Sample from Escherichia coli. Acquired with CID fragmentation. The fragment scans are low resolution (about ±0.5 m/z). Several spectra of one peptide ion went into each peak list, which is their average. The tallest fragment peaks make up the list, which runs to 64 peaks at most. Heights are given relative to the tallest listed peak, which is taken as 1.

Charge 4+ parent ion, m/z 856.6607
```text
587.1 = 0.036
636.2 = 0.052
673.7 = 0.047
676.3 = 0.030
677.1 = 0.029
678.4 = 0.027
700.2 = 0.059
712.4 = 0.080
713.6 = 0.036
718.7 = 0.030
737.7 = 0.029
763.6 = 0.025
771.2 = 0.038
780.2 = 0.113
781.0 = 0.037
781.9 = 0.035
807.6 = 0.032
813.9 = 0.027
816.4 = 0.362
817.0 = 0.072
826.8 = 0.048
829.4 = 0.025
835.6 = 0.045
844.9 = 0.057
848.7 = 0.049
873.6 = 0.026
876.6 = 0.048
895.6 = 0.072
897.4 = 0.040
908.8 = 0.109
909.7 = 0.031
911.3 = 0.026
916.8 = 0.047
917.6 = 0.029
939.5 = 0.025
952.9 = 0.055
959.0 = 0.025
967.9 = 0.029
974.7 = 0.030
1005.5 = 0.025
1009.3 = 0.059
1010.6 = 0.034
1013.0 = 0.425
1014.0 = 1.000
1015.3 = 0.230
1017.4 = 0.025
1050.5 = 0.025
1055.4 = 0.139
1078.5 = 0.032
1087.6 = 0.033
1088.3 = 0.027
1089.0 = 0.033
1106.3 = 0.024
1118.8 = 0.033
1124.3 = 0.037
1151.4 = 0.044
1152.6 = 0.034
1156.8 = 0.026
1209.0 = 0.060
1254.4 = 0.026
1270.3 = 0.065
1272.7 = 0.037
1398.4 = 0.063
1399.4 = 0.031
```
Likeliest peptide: YPEC(+57.02)QFAINFKPIAGEC(+57.02)PEC(+57.02)HYPLLIEK (99%)
Modifications: carbamidomethylation on C4, carbamidomethylation on C17 and carbamidomethylation on C20
Chemical formula: C156H231N37O44S3
Theoretical neutral mass: 3422.6138 Da
Explained intensity: 22%
Cleavages seen: 6 of 27
Organism: Escherichia coli
Order not fixed by the main ion series: Y1-P2, E3-I8, N9-F10, K11-I13, A14-E16, C17-Y22, P23-K28
Fragment matches: y6 712.4; y12^2+ 780.2; y15^2+ 908.8; y26^3+ 1055.4; b8 1009.3; b10 1270.3; b17^2+ or y17^2+ 1013.0; y6 M+1 713.6